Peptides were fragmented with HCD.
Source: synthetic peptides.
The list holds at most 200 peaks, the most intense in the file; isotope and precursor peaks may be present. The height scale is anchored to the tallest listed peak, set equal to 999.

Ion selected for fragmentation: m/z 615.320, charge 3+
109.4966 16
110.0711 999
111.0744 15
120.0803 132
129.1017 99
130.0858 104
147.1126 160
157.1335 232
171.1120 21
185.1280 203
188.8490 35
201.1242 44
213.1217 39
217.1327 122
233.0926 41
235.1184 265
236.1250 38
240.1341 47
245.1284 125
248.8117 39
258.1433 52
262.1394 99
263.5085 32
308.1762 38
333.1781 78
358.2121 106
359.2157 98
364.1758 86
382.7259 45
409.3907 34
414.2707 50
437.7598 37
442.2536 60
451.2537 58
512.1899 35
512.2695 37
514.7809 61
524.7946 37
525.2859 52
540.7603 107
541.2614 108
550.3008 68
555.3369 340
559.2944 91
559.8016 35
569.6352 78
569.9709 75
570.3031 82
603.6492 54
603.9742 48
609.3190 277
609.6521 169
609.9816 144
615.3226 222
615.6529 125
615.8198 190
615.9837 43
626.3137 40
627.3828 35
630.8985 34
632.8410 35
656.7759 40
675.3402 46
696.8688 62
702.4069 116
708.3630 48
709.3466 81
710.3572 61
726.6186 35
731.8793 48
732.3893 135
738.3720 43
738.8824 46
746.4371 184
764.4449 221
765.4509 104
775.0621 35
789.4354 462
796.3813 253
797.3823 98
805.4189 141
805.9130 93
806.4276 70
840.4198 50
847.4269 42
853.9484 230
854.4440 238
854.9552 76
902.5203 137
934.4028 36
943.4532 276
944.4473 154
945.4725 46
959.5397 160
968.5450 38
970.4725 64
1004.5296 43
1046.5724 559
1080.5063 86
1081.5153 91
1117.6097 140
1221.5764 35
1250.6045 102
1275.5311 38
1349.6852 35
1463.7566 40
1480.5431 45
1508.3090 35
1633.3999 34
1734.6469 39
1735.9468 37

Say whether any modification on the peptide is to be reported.
None to report.

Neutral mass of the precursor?
M = (m/z − 1.00728) × 3 = 1842.938 Da.

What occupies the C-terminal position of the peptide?
Residue: lysine (K).

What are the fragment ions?
110.0711 immonium H, 111.0744 immonium H M+1, 120.0803 immonium F, 129.1017 y1-H2O, 130.0858 y1-NH3, 147.1126 y1, 171.1120 internal-GL, 217.1327 internal-PF-CO, 235.1184 b2, 245.1284 internal-PF, 262.1394 y2, 333.1781 y3, 358.2121 internal-PFL, 364.1758 b3-H2O, 382.7259 b7^2, 442.2536 b8-H2O^2, 451.2537 b8^2, 524.7946 b9^2, 540.7603 y9^2, 541.2614 y9^2 M+1, 559.2944 b10-H2O^2, 569.6352 y15^3, 569.9709 y15^3 M+1, 570.3031 y15^3 M+2, 609.3190 parent-H2O^3, 609.6521 parent-H2O^3 M+1, 609.9816 parent-H2O^3 M+2, 615.3226 parent^3, 615.6529 parent^3 M+1, 615.9837 parent^3 M+2, 627.3828 internal-PFLVGL, 632.8410 b11-H2O^2, 675.3402 y12^2, 696.8688 b12-H2O^2, 709.3466 y6, 731.8793 y13^2, 746.4371 b7-H2O, 764.4449 b7, 765.4509 b7 M+1, 796.3813 y7, 797.3823 y7 M+1, 805.4189 y14^2, 840.4198 b15-H2O^2, 853.9484 y15^2, 854.4440 y15^2 M+1, 943.4532 y8, 1080.5063 y9, 1081.5153 y9 M+1, 1117.6097 b10-H2O, 1250.6045 y11, 1349.6852 y12

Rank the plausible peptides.
HPFLVGLHFSFQTADK
Confidence: 0.99